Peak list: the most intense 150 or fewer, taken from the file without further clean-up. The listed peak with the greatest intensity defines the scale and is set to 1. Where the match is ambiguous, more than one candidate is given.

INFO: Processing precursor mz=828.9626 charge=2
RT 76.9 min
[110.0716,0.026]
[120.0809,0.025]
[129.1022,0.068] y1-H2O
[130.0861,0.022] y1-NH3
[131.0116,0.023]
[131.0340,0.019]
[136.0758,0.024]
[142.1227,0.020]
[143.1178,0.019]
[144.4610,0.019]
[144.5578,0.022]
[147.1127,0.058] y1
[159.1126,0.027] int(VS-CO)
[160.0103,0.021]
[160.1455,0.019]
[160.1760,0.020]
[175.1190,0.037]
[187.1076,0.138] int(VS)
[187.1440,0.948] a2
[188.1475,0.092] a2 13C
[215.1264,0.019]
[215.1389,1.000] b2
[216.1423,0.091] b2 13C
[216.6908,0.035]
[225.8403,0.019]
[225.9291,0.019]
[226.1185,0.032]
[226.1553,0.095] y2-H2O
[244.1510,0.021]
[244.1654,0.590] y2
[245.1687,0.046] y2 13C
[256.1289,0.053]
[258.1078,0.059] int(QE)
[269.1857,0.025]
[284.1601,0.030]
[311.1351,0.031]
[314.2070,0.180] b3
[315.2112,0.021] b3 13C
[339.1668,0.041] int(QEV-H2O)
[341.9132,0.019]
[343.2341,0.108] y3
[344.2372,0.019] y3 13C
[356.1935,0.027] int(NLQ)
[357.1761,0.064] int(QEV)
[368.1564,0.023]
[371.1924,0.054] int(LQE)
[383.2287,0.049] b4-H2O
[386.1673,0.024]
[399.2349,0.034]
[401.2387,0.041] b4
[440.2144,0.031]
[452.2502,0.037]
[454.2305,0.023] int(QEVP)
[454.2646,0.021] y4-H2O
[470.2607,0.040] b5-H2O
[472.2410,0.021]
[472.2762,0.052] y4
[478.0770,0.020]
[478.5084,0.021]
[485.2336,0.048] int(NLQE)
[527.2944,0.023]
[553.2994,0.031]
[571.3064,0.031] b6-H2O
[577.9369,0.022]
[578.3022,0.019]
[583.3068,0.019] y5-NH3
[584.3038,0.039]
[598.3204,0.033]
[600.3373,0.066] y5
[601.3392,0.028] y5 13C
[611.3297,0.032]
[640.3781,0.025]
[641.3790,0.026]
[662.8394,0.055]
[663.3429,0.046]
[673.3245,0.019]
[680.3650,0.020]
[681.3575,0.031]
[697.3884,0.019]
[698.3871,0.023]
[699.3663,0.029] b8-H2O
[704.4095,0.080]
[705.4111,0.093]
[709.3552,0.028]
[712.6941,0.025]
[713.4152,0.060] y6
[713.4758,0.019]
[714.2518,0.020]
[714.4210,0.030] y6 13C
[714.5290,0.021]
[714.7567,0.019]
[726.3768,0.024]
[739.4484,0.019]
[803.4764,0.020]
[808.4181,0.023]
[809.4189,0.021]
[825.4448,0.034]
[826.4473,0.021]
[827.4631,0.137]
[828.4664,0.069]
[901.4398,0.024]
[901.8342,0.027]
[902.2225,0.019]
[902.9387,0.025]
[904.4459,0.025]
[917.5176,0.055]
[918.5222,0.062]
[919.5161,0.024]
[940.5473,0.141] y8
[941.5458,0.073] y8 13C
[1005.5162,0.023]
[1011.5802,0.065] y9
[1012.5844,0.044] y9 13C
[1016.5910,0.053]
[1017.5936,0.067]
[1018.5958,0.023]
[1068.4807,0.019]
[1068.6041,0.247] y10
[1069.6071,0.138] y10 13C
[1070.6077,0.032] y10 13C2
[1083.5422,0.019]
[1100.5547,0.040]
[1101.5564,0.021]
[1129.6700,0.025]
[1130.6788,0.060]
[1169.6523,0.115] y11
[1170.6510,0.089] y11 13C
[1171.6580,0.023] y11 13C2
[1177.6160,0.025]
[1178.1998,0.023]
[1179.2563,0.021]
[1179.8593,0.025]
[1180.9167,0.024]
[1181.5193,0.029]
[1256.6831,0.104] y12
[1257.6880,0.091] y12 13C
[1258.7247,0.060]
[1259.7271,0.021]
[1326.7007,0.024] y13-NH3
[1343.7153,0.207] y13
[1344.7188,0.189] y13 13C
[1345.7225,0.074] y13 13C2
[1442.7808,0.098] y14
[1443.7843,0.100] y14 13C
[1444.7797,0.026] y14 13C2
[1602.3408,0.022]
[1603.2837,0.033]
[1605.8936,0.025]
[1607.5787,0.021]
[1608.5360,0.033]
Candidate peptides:
  TIVSSTGALNLQEVPK, 0.99
Mods: none; Elemental formula: C72H125N19O25; Mass error: +0.8 ppm; Share of listed intensity explained: 68%; Bond coverage: 13 of 15; Protein's organism: Phaffia rhodozyma; Measured neutral mass: 1655.911 Da; Order not fixed by the main ion series: T1-I2, L9-N10

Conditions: The analysed material came from Phaffia rhodozyma. The proteins had been digested by trypsin. Note that the data were acquired on Q Exactive HF-X with HCD fragmentation.